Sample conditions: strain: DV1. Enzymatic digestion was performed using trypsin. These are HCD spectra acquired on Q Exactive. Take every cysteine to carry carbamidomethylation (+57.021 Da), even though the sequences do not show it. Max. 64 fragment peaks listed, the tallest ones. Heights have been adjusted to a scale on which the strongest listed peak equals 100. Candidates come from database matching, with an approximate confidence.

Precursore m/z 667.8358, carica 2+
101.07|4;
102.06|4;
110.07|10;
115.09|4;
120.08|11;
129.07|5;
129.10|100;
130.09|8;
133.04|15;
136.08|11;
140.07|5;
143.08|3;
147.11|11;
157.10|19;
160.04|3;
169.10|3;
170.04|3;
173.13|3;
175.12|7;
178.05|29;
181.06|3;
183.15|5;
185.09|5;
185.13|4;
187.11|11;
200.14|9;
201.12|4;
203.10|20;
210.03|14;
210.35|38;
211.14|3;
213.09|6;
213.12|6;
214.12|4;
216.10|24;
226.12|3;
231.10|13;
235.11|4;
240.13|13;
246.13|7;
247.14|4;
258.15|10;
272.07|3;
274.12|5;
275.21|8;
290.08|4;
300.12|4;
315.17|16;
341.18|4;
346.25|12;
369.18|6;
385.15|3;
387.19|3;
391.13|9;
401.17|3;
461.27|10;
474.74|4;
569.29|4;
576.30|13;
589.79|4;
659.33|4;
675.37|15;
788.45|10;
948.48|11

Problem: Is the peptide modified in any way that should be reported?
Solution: No, none.

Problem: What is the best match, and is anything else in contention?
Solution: GVTECLVDDAKK (99%)

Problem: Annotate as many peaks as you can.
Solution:
  147.11 y1
  275.21 y2
  346.25 y3
  461.27 y4
  576.30 y5
  675.37 y6
  788.45 y7
  948.48 y8
  474.74 y8++
  589.79 y10++
  157.10 b2
  258.15 b3
  387.19 b4
  130.09 y1-NH3
  240.13 b3-H2O
  369.18 b4-H2O
  129.10 a2
  659.33 prec-NH3++
  173.13 int VT-CO
  200.14 int AK
  201.12 int VT
  203.10 int TE-CO
  213.09 int TE-H2O
  231.10 int TE
  246.13 int CL-CO
  272.07 int EC-H2O
  274.12 int CL
  290.08 int EC
  315.17 int DAK
  391.13 int TEC
  401.17 int VDDA
  102.06 E immonium
  133.04 C(cam) immonium